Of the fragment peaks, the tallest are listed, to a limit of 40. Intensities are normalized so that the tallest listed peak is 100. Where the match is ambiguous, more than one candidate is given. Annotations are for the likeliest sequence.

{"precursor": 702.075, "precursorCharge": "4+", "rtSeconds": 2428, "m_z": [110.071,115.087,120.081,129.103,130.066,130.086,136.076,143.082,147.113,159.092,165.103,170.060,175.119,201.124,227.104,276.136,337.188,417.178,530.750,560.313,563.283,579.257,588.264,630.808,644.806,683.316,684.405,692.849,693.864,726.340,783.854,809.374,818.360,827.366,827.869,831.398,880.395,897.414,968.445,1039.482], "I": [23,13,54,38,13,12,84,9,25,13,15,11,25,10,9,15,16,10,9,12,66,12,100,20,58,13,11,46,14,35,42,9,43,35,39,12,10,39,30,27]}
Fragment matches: [(147.113, "y1+"), (337.188, "y2+"), (563.283, "y4+"), (726.340, "y5+"), (897.414, "y7+"), (968.445, "y8+"), (1039.482, "y9+"), (831.398, "b9+"), (530.750, "b11++"), (588.264, "b12++"), (644.806, "b13++"), (783.854, "b15++"), (827.366, "b16++"), (130.086, "y1-NH3+"), (880.395, "y7-NH3+"), (579.257, "b12-H2O++"), (818.360, "b16-H2O++"), (129.103, "a2+"), (115.087, "int. AA-CO"), (143.082, "int. AA"), (201.124, "int. SI"), (227.104, "int. PE"), (417.178, "int. PEW(kyn)"), (110.071, "Imm-H"), (136.076, "Imm-Y"), (159.092, "Imm-W"), (827.869, "b16++ iso1")]
Shortlist: {"VGGANHSHATQDLYDSIAAGNYPEW(kyn)K": "very likely"}
Elemental formula: C122H177N35O42
Residues whose order the peaks leave open: V1-A9, T10-Q11, Y14-D15, G20-N21, P23-E24

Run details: The sample was digested using trypsin. Fragment ions were generated by HCD.